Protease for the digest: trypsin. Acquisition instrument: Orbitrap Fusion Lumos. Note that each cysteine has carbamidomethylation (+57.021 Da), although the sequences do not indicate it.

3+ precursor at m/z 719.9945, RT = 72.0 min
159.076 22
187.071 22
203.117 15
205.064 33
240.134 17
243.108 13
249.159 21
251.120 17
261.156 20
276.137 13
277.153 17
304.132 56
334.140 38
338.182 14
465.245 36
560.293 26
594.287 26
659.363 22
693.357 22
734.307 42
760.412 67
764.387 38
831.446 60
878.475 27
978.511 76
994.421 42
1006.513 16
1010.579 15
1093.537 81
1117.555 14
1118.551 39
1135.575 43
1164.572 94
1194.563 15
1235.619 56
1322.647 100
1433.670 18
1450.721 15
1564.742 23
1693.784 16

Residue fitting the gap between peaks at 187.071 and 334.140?
The spacing of 147.069 matches phenylalanine (F), whose residue mass is 147.068.

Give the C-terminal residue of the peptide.
The residue is lysine (K).

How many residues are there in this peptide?
The peptide is 19 residues long.

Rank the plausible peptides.
DAFMENQSAADFATVCRPK 0.99

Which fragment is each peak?
159.076 [a2] | 187.071 [b2] | 243.108 [int(NQ)] | 334.140 [b3] | 560.293 [y4] | 659.363 [y5] | 760.412 [y6] | 831.446 [y7] | 978.511 [y8] | 1093.537 [y9] | 1164.572 [y10] | 1235.619 [y11] | 1322.647 [y12] | 1433.670 [y13-NH3] | 1450.721 [y13] | 1564.742 [y14] | 1693.784 [y15]
Likely co-fragmented peptide: M[+15.9949]GVQEIAVEGFNK, 2+, precursor 719.35. Ions: 205.064 [b2] | 261.156 [y2] | 304.132 [b3] | 465.245 [y4] | 594.287 [y5] | 693.357 [y6] | 764.387 [y7] | 1006.513 [y9]